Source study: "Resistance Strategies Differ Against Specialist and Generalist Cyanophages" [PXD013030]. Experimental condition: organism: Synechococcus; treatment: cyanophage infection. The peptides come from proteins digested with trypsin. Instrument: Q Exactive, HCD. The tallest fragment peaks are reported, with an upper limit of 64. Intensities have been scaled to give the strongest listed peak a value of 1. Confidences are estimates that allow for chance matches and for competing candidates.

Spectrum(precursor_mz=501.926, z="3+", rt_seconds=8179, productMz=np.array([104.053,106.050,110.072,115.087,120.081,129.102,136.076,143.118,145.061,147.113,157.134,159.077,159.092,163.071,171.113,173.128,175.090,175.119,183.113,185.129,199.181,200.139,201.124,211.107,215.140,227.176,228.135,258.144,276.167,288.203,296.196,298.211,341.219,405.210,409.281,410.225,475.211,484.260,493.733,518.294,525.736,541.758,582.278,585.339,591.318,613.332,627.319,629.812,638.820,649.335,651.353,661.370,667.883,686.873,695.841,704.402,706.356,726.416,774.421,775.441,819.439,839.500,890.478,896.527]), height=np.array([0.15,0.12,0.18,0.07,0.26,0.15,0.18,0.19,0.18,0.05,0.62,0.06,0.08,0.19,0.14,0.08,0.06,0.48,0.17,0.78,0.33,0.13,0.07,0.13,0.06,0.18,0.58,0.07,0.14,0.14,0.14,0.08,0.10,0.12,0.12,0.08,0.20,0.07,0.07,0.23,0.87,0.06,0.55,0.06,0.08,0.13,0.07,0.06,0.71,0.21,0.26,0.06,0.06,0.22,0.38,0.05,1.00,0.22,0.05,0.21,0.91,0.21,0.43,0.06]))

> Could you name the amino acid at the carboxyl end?
Arginine, symbol R.

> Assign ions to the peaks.
104.053: imm. M
175.119: y1
200.139: a2
211.107: b2-NH3
228.135: b2
341.219: b3
475.211: y8++
525.736: y9++
582.278: y10++
629.812: y11-H2O++
638.820: y11++
695.841: y12++

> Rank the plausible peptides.
LNLLTGMEADRDR, probability 99%

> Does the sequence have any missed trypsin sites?
Yes: after R11 (1 in all).

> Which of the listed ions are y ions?
y1, y8, y9, y10, y11 and y12.